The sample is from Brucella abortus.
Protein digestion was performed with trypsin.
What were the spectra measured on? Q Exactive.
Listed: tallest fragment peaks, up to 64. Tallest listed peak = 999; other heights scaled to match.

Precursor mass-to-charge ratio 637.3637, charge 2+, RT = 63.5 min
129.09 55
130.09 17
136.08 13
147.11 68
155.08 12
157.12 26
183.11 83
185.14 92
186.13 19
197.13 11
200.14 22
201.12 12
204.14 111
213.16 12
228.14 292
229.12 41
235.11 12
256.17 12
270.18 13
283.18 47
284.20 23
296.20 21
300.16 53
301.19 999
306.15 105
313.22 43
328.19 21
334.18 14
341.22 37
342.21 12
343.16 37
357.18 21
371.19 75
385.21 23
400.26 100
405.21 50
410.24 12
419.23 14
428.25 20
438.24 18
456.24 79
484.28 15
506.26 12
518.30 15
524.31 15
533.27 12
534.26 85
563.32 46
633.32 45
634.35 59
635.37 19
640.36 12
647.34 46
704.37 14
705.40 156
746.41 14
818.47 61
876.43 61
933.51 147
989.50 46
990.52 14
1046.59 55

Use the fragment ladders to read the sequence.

The precursor appears at m/z 637.3637 with charge 2+; its neutral mass is 1272.713 Da.

The y ions, taken from the C-terminus, build up from water plus a proton (19.018):
y1 147.11: +128.09 = K
y2 204.14: +57.03 = G
y3 301.19: +97.05 = P
y4 400.26: +99.07 = V
y5 563.32: +163.06 = Y
y6 634.35: +71.03 = A
y7 705.40: +71.05 = A
y8 818.47: +113.07 = L/I
y9 933.51: +115.04 = D
y10 1046.59: +113.08 = L/I
Subtracting the last y ion from MH+: 227.13 = a gap that could be A + R, or L/I + N, or Q + V

b ions: N-terminus first, starting mass one proton (1.007):
b 228.14: +227.13 = a gap that could be A + R, or L/I + N, or Q + V
b 341.22: +113.08 = L/I
b 456.24: +115.02 = D
b 640.36: +184.12 = a gap that could be A + L/I

The steps fix [227.13 Da]LDLAAYVPGK, where a mass stands for residues that they leave open. Each L may be isoleucine.

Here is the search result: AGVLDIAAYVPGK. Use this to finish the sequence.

- AGV: calculated 227.127, observed 227.13
Whole peptide: calculated 1272.708 Da, measured 1272.713.

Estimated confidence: 99%
Peaks accounted for:
301.19 y3
228.14 b3
705.40 y7
933.51 y9
204.14 y2
306.15 int. AAY
400.26 y4
456.24 b5
371.19 int. DIAA
147.11 y1
818.47 y8
634.35 y6
1046.59 y10
300.16 int. DIA
405.21 int. AAYV
283.18 y3-H2O
563.32 y5
313.22 a4
229.12 int. LD
341.22 b4
385.21 int. GVLD
200.14 a3
328.19 int. VLD
428.25 a5
186.13 y2-H2O
438.24 b5-H2O
130.09 y1-NH3
419.23 int. IAAY
334.18 int. AYV
270.18 int. GVL
136.08 Imm-Y
640.36 b7
155.08 int. PG
201.12 int. LD-CO
256.17 int. IAA
213.16 int. VL
235.11 int. AY
342.21 int. LDI
197.13 int. VP